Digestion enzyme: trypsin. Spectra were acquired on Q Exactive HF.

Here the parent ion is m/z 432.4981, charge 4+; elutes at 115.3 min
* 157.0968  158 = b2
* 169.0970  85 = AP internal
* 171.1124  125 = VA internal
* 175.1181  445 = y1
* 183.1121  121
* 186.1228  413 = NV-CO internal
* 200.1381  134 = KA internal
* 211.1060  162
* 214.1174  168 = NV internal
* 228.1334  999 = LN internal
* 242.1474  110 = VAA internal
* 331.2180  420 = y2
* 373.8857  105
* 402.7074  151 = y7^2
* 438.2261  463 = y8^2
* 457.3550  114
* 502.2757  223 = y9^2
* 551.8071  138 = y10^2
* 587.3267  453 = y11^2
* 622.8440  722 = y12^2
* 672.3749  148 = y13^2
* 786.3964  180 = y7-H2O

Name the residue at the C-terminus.
R, arginine.

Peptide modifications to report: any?
None.

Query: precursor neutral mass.
From (m/z − 1.00728) × 4 we get 1725.963 Da.

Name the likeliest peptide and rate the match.
GVLNVAAVKAPGFGDRR
How sure: very strong

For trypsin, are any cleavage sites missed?
2 missed: after K9 and R16.

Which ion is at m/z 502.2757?
m/z 502.2757 = y9^2; the last 9 residues (KAPGFGDRR), charge 2+.